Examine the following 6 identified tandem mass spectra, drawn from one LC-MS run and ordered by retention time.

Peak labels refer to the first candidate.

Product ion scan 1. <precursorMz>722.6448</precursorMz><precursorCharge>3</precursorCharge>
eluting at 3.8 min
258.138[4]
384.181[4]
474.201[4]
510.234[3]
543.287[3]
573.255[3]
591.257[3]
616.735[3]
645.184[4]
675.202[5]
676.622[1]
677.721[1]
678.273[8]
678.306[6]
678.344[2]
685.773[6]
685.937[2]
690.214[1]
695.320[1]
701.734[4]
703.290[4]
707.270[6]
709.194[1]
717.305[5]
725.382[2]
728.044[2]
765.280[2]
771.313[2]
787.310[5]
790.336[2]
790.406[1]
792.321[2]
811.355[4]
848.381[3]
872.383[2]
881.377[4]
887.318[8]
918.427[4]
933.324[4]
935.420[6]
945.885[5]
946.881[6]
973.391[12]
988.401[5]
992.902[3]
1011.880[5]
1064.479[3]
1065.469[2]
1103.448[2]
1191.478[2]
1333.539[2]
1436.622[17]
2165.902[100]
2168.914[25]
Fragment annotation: 573.255 y5-18, 591.257 y5, 678.306 y6, 787.310 b7, 881.377 b15^2+, 935.420 y8, 945.885 b16^2+, 973.391 b8, 1064.479 y9, 1436.622 y12, 2165.902 parent
Ranking:
- GREEEEGWEEEKSGEEEK (prob. 0.99)
Calculated mass: 2164.9033 Da | Measured neutral mass: 2164.913 Da | Order not fixed by the main ion series: G1-E6, E11-K12, G14-E15, E17-K18

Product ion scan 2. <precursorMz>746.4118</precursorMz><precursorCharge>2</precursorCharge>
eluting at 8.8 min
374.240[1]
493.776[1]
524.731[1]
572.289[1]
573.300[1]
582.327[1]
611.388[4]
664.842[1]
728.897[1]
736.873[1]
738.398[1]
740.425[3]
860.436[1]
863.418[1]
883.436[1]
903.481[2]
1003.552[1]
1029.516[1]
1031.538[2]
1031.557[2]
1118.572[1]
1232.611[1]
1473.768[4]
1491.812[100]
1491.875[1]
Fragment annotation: 374.240 y3, 572.289 y5-17, 611.388 b5, 664.842 b11-17^2+, 740.425 b6, 863.418 y7-18, 903.481 b7, 1003.552 a8, 1031.557 b8, 1118.572 b9, 1232.611 b10, 1491.812 parent
Ranking:
- RVELIEYQSNIK (prob. 0.90)
Calculated mass: 1490.8093 Da | Measured neutral mass: 1490.809 Da | Order not fixed by the main ion series: R1-I5, I11-K12

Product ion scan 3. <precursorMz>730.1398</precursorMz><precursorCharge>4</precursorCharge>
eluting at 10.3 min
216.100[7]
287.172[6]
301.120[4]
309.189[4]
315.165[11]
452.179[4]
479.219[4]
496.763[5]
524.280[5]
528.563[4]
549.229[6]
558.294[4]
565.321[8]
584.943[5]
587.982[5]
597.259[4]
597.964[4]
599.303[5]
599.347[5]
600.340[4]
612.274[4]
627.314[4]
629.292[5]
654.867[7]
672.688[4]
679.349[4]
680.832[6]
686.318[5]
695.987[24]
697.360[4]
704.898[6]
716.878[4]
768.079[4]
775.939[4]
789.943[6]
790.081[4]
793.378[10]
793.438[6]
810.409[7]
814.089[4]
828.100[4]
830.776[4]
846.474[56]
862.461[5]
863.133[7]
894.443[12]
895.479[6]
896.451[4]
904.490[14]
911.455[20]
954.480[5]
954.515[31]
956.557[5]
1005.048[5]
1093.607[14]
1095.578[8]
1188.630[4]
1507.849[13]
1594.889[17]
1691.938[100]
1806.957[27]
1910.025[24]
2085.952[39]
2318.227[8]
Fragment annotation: 216.100 b2, 287.172 a3, 315.165 b3, 524.280 b5-18, 599.347 y5, 679.349 b7-17, 704.898 y12^2+, 793.378 b8-17, 810.409 b8, 830.776 y23^3+, 846.474 y15^2+, 894.443 b9-17, 895.479 y16-17^2+, 911.455 b9, 954.515 y17^2+, 956.557 y8, 1093.607 y9, 1188.630 y22^2+, 1507.849 y13, 1594.889 y14, 1691.938 y15, 1806.957 y16
Ranking:
- TNVINGPNTVTDPSVTTLHTQKPVLDR (prob. 0.99)
Calculated mass: 2916.5305 Da | Measured neutral mass: 2916.530 Da | Order not fixed by the main ion series: T1-N2, G6-N8, T16-L18, T20-K22, P23-R27

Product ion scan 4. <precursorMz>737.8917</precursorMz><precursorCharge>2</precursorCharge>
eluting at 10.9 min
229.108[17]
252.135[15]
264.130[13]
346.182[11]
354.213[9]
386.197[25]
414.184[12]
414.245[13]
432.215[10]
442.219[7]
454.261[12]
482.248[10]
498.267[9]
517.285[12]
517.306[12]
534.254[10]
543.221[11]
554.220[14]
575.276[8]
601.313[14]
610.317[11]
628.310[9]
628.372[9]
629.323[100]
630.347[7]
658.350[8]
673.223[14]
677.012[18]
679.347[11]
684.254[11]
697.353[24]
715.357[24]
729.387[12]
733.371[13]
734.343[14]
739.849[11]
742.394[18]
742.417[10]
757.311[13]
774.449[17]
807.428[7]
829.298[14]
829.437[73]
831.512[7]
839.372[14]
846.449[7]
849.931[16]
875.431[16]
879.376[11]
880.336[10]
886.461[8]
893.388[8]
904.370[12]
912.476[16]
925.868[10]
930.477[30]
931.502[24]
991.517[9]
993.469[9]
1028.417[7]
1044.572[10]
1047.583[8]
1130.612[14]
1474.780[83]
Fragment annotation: 386.197 y3-17, 432.215 b5, 629.323 y5, 715.357 b8-18, 729.387 parent-17^2+, 733.371 b8, 742.417 y6, 829.437 y7, 846.449 b9, 912.476 y8-18, 930.477 y8, 1130.612 y10, 1474.780 parent
Ranking:
- LGSSSLTSIPEEVR (prob. 0.90)
Calculated mass: 1473.7675 Da | Measured neutral mass: 1473.769 Da | Order not fixed by the main ion series: L1-S4, P10-R14

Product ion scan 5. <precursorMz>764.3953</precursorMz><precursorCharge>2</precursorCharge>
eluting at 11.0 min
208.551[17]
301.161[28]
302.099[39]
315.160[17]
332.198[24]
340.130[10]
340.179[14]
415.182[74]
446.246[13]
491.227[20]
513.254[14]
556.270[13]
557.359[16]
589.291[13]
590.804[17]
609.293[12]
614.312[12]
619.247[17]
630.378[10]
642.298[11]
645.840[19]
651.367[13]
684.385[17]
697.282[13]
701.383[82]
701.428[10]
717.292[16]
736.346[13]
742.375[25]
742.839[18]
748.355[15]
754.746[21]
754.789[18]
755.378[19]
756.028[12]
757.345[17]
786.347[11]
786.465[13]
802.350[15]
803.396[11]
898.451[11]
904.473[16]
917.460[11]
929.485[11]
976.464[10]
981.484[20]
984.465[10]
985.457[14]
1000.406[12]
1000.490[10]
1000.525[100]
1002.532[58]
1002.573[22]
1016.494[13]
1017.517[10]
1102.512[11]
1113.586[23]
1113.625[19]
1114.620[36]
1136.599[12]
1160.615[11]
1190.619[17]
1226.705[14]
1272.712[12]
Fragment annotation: 302.099 b3, 415.182 b4, 755.378 parent-18^2+, 929.485 y8, 1000.525 y9, 1113.625 y10, 1226.705 y11
Ranking:
- GDEILAATMRPPEK (prob. 0.90)
Calculated mass: 1526.7763 Da | Measured neutral mass: 1526.776 Da | Order not fixed by the main ion series: G1-E3, A7-K14

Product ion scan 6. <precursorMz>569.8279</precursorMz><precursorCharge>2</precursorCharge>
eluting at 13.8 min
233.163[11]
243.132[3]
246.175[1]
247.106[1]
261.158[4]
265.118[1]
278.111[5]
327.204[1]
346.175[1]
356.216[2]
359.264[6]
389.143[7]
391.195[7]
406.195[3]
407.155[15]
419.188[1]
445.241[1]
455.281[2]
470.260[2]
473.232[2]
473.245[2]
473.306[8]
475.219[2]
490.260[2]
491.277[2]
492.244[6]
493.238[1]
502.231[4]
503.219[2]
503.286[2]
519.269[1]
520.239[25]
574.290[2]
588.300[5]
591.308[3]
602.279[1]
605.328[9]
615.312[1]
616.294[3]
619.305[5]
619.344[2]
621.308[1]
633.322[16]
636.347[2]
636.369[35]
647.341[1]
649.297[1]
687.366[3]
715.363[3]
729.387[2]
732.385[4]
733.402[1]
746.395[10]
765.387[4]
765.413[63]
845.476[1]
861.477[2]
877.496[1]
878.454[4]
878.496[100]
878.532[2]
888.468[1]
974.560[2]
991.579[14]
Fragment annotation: 233.163 a2, 243.132 int. IE, 261.158 b2, 278.111 int. YN, 327.204 int. NLV, 356.216 int. LIE, 359.264 y3, 389.143 int. EYN-18, 391.195 int. YNL, 406.195 int. IEY, 407.155 int. EYN, 473.306 y4, 503.286 b4, 520.239 int. IEYN, 619.344 y5-17, 636.369 y5, 765.413 y6, 861.477 y7-17, 878.496 y7, 974.560 y8-17, 991.579 y8
Ranking:
- FLIEYNLVK (prob. 0.99)
Calculated mass: 1137.6434 Da | Measured neutral mass: 1137.641 Da | Order not fixed by the main ion series: L7-K9

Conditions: Organism of origin: Mus musculus. Experimental condition: method: nanoLC-MS/MS, timsTOF Pro. enzyme=trypsin.